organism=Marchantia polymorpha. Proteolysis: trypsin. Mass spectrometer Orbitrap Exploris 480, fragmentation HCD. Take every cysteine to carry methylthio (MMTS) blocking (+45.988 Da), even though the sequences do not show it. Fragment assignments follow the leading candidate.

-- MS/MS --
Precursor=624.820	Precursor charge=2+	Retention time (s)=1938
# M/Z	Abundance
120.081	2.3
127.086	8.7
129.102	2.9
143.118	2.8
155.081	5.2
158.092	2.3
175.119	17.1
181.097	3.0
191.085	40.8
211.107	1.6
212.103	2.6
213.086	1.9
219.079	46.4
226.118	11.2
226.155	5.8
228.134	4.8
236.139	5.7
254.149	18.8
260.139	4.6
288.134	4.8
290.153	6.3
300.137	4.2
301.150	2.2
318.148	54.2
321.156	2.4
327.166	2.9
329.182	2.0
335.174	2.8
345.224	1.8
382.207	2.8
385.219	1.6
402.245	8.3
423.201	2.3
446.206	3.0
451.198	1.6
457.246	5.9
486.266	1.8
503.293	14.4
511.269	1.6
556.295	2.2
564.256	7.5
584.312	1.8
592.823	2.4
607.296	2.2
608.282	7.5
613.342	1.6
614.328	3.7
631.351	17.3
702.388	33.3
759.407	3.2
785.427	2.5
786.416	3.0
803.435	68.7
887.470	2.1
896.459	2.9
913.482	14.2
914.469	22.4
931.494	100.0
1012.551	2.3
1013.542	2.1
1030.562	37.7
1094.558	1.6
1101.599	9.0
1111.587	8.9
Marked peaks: y1 175.119, y3 345.224, y4 402.245, y5 503.293, y6 631.351, y7 702.388, y8 803.435, y9 931.494, y10 1030.562, y11 1101.599, b2 219.079, b3 318.148, b4 446.206, y1-NH3 158.092, y4-NH3 385.219, y5-NH3 486.266, y6-H2O 613.342, y6-NH3 614.328, y8-H2O 785.427, y8-NH3 786.416, y9-H2O 913.482, y9-NH3 914.469, y9-H2O++ 457.246, y10-H2O 1012.551, y10-NH3 1013.542, b2-CH4SO 155.081, b3-CH4SO 254.149, b3-H2O 300.137, b4-CH4SO 382.207, a2 191.085, a3 290.153, parent-CH4SO++ 592.823, int VQ 228.134, int QTA 301.150, int VQT 329.182
Candidate: M(+15.99)AVQTAQTGGLR (near certain, 99%)
Modifications: oxidation on M1 | Monoisotopic mass: 1247.6292 Da | Explained intensity: 84% | Bond coverage: 10 of 11 | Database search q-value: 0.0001 | Neutral mass: 1247.625 Da